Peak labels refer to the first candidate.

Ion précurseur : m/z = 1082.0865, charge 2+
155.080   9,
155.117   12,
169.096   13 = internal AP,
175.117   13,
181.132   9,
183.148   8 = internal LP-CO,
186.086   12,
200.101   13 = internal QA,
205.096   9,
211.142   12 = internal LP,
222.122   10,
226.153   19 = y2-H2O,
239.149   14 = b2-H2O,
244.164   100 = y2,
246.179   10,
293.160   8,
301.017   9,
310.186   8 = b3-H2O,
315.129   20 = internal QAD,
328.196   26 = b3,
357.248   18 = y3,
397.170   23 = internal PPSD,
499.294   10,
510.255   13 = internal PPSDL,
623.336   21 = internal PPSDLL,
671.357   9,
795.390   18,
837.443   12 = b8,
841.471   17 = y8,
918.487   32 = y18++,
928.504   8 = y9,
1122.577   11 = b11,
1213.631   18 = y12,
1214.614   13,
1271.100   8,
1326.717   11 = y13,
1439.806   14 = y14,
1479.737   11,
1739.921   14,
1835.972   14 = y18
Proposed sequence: KQAPPSDLLGDLSGLQADLPK (90%)
Mods: none
Formula: C95H159N25O32
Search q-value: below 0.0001
Protein's organism: Nitrospira moscoviensis
Precursor neutral mass: 2162.158 Da
Order not shown by the fragments: K1-A3, P4-D7, G10-D11, G14-D18, P20-K21

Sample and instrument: This one is from Nitrospira moscoviensis. Sample details: run type: fraction series; strain: M-1; genome: NZ_CP011801.1; material: cells; medium: NOB mineral salts medium with nitrite; setting: membrane bioreactor, steady state; extract: soluble protein fraction, high pH reversed-phase fractionated; fraction: high pH fraction 6. The sample was digested using trypsin. Analysis was carried out on Q Exactive.